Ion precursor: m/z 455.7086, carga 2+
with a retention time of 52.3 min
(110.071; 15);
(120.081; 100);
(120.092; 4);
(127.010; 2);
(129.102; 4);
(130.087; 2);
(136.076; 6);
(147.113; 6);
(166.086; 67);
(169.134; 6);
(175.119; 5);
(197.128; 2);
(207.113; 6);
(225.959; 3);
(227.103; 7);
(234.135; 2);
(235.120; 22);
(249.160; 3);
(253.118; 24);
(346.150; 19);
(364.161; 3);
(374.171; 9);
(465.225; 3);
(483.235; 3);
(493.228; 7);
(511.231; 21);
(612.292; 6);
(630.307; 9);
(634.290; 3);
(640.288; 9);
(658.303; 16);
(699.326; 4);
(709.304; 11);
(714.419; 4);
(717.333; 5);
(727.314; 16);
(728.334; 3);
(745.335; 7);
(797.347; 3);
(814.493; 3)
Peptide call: HPEFFSF
Reliability: 95%
Calculated monoisotopic mass: 909.4021 Da
Precursor error: +0.6 ppm
Share of listed intensity explained: 80%
Measured neutral mass: 909.403 Da
Stretches of unproven order: H1-P2
Ion assignments:
* 166.086 = y1
* 253.118 = y2
* 235.120 = b2
* 364.161 = b3
* 511.231 = b4
* 658.303 = b5
* 745.335 = b6
* 346.150 = b3-18
* 493.228 = b4-18
* 640.288 = b5-18
* 727.314 = b6-18
* 483.235 = a4
* 630.307 = a5
* 717.333 = a6
* 227.103 = int. PE
* 374.171 = int. PEF
* 110.071 = imm H
* 120.081 = imm F

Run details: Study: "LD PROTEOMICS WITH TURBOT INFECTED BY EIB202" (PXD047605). Sample from Scophthalmus maximus. Sample conditions: material: liver lipid droplets; time: 48 hours post-injection; treatment: PBS injection (control). Digestion: trypsin. The peptide ions were fragmented by HCD; the mass spectrometer was Q Exactive HF.